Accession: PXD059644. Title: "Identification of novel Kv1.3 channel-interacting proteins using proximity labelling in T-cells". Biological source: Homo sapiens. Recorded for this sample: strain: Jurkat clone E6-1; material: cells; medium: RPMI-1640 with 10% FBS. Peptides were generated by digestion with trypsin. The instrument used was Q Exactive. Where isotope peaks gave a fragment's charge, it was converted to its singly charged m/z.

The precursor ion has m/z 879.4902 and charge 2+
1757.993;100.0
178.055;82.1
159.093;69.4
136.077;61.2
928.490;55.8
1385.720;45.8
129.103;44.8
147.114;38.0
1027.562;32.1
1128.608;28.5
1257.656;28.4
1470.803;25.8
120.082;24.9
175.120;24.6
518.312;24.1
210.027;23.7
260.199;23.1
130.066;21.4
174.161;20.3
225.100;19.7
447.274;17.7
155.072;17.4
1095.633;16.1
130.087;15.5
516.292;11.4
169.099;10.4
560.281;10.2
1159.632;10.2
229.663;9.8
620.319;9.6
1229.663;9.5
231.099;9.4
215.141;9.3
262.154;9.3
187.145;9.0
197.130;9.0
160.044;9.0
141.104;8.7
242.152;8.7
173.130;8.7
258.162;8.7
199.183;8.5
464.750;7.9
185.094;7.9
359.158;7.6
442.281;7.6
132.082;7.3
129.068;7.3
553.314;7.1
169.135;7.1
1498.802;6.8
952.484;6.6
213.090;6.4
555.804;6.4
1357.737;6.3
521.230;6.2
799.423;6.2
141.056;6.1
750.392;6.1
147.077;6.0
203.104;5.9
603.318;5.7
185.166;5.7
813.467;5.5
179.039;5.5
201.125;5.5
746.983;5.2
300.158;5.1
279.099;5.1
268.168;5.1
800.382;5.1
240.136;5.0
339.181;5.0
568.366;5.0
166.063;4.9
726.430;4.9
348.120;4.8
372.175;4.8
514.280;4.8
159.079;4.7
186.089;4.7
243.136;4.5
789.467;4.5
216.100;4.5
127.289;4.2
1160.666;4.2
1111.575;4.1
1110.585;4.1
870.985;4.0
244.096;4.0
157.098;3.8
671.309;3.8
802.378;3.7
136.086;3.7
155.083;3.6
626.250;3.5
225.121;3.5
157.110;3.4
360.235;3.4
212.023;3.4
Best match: RLQGLSASDVTEQIIK 0.99
Mods: none
Theoretical neutral mass: 1756.9683 Da
Precursor mass error: -1.4 ppm
Explained intensity: 39%
Bond coverage: 10 of 15
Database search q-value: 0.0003
Species: Homo sapiens
Order taken from the database: R1-L5, S6-A7
Explained peaks: y1 at 147.114, y2 at 260.199, b5 at 568.366, b7 at 726.430, b8 at 813.467, b9 at 928.490, b9++ at 464.750, b10 at 1027.562, b10++ at 514.280, b11 at 1128.608, b12 at 1257.656, b13 at 1385.720, b14 at 1498.802, y1-H2O at 129.103, y1-NH3 at 130.087, y14-H2O at 1470.803, b11-H2O at 1110.585, b11-NH3 at 1111.575, b11-H2O++ at 555.804, b12-H2O++ at 620.319, a12 at 1229.663, p-NH3++ at 870.985, p at 1757.993, int(TEQ) at 359.158